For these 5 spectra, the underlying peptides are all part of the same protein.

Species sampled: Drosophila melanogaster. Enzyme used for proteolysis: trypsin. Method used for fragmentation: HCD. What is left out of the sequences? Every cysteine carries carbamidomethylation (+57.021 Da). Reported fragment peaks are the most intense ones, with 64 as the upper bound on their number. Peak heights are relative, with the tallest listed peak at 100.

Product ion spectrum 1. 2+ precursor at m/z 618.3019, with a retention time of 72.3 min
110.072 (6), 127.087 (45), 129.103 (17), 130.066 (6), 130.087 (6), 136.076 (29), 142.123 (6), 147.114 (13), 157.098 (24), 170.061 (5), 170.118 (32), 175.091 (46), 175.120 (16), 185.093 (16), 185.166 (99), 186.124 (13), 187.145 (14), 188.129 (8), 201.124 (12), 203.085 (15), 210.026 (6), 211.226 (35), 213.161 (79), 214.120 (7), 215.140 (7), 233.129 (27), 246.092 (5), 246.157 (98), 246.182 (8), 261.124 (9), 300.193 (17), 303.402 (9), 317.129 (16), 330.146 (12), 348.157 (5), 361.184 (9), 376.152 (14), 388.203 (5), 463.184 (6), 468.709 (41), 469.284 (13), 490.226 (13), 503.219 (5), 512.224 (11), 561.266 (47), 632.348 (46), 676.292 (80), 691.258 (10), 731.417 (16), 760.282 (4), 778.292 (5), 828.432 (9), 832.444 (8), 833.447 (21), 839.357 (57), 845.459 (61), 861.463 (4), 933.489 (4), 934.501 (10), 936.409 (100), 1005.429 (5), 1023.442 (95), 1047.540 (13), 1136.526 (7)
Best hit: VLSPYDAEDAR 0.99
Fragment matches:
  136.076 Imm-Y
  157.098 int. SP-CO
  175.120 y1+
  185.093 int. SP
  185.166 a2+
  201.124 int. LS
  213.161 b2+
  233.129 int. PY-CO
  246.157 y2+
  261.124 int. PY
  300.193 b3+
  330.146 int. SPY-H2O
  348.157 int. SPY
  361.184 y3+
  376.152 int. PYD
  463.184 int. SPYD
  468.709 y8++
  490.226 y4+
  503.219 y9-H2O++
  512.224 y9++
  561.266 y5+
  676.292 y6+
  691.258 int. PYDAED
  839.357 y7+
  936.409 y8+
  1005.429 y9-H2O+
  1023.442 y9+
  1136.526 y10+

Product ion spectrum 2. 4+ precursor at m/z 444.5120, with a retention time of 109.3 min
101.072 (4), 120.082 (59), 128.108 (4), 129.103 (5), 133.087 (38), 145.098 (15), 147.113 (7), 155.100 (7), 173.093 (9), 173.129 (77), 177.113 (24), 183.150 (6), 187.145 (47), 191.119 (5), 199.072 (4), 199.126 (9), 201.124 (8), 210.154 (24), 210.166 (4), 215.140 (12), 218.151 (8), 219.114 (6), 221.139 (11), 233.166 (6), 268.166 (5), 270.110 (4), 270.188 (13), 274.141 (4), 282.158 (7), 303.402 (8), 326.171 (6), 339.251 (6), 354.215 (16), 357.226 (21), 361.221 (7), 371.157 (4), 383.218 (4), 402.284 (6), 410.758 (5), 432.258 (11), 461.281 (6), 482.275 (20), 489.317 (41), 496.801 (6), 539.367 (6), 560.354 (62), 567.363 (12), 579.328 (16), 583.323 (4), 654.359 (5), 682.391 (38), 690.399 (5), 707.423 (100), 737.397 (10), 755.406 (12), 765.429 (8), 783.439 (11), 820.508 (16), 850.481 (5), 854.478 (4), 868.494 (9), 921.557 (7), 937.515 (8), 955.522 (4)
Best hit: SIRPLDTATIFASVRK 0.99
Fragment matches:
  120.082 Imm-F
  129.103 y1-H2O+
  145.098 int. TA-CO
  147.113 y1+
  173.093 int. TA
  173.129 a2+
  187.145 int. TI-CO
  191.119 int. FA-CO
  201.124 b2+
  215.140 int. TI
  219.114 int. FA
  274.141 int. TAT
  326.171 int. PLD
  354.215 y6++
  357.226 b3+
  383.218 b7-H2O++
  402.284 y3+
  410.758 y7++
  461.281 y8++
  482.275 int. RPLD
  489.317 y4+
  496.801 y9++
  539.367 a5+
  560.354 y5+
  567.363 b5+
  682.391 b6+
  690.399 y6-NH3+
  707.423 y6+
  765.429 b7-H2O+
  783.439 b7+
  820.508 y7+
  854.478 b8+
  921.557 y8+
  937.515 b9-H2O+
  955.522 b9+

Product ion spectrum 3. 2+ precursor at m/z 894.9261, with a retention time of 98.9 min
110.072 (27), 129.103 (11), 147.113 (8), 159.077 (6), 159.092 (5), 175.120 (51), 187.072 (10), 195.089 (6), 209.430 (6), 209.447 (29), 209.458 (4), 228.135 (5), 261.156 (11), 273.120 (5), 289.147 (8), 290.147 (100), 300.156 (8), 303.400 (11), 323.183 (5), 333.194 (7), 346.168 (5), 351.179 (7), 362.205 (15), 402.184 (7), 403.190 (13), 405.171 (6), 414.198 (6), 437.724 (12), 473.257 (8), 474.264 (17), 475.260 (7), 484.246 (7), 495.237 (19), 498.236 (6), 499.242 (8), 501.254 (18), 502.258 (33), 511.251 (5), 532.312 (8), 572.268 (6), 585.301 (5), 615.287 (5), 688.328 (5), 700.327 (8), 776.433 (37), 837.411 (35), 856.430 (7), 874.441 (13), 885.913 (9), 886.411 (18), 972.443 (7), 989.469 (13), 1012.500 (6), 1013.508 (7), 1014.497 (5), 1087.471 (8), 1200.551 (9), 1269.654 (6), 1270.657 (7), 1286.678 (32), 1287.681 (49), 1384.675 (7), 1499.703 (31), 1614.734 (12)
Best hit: DALNSALDDELARDDR 0.99
Fragment matches:
  159.077 a2+
  175.120 y1+
  187.072 b2+
  228.135 int. LN
  273.120 y2-NH3+
  290.147 y2+
  300.156 b3+
  405.171 y3+
  414.198 b4+
  495.237 y8++
  572.268 b6+
  615.287 y5-NH3+
  688.328 y12++
  837.411 y15++
  856.430 y7-H2O+
  874.441 y7+
  885.913 precursor-H2O++
  886.411 precursor-NH3++
  972.443 y8-NH3+
  989.469 y8+
  1087.471 y9-NH3+
  1200.551 y10-NH3+
  1384.675 b13+
  1499.703 b14+
  1614.734 b15+

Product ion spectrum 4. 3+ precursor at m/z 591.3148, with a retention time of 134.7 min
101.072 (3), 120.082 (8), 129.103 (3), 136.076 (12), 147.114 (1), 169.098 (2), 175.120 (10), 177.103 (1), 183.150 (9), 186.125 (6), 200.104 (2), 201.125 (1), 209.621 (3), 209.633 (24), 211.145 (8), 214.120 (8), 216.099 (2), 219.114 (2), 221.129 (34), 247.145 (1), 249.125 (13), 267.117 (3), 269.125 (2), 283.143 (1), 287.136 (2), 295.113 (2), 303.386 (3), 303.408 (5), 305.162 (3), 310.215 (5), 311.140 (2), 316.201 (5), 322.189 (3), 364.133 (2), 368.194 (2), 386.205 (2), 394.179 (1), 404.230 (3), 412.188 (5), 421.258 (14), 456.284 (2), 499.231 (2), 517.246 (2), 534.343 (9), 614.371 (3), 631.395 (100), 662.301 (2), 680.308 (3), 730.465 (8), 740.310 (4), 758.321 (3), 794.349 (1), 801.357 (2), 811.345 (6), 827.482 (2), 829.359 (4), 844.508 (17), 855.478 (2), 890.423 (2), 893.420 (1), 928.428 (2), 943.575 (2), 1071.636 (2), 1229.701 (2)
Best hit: TFYMSAGAVNVPIVFR 0.99
Fragment matches:
  120.082 Imm-F
  136.076 Imm-Y
  175.120 y1+
  183.150 int. PI-CO
  186.125 int. VN-CO
  200.104 int. AGA
  211.145 int. PI
  214.120 int. VN
  216.099 int. SAG
  221.129 a2+
  247.145 int. VF
  249.125 b2+
  267.117 int. YM-CO
  283.143 int. FY-CO
  287.136 int. SAGA
  295.113 int. YM
  305.162 y2-NH3+
  310.215 int. VPI
  311.140 int. FY
  316.201 y5++
  322.189 y2+
  394.179 b3-H2O+
  404.230 y3-NH3+
  412.188 b3+
  421.258 y3+
  534.343 y4+
  614.371 y5-NH3+
  631.395 y5+
  730.465 y6+
  740.310 b7-H2O+
  758.321 b7+
  811.345 b8-H2O+
  827.482 y7-NH3+
  829.359 b8+
  844.508 y7+
  928.428 b9+
  943.575 y8+
  1071.636 y10+
  1229.701 y12+

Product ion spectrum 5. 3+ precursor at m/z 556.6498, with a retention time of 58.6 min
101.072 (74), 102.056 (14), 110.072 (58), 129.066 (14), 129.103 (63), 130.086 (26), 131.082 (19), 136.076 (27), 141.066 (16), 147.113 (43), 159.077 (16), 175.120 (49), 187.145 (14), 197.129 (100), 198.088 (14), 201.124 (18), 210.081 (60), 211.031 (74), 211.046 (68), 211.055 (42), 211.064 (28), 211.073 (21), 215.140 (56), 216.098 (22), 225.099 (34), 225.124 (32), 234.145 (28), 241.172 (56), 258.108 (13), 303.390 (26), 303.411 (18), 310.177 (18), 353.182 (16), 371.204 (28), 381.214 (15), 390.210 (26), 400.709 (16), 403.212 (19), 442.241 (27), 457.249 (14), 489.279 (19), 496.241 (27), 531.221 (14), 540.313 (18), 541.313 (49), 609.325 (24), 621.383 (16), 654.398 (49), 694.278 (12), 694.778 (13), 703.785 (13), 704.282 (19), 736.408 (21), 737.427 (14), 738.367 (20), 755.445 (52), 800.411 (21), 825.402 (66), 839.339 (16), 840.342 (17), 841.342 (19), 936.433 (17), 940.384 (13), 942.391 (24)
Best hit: VM(ox)RPGKDITLVAHSK 0.99
Fragment matches:
  110.072 Imm-H
  129.103 y1-H2O+
  130.086 y1-NH3+
  147.113 y1+
  234.145 y2+
  371.204 y3+
  400.709 b7++
  403.212 b3+
  442.241 y4+
  457.249 b8++
  541.313 y5+
  621.383 b6-CH4SO+
  654.398 y6+
  736.408 b7-CH4SO+
  737.427 y7-H2O+
  755.445 y7+
  800.411 b7+
Another precursor seems to contribute: ASQSEIDAYK, charge 2, m/z 556.27; its peaks: b2+ 159.077, y2+ 310.177, y3+ 381.214, y4+ 496.241, y5+ 609.325, y6+ 738.367, y7+ 825.402

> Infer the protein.
Pyruvate dehydrogenase E1 component subunit beta, mitochondrial (Pdhb, Q7K5K3).

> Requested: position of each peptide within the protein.
DALNSALDDELARDDR (33-48), TFYMSAGAVNVPIVFR (126-141), VLSPYDAEDAR (170-180), VMRPGKDITLVAHSK (226-240), SIRPLDTATIFASVRK (266-281).

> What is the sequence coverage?
covered=74; length=365 residues; coverage=20%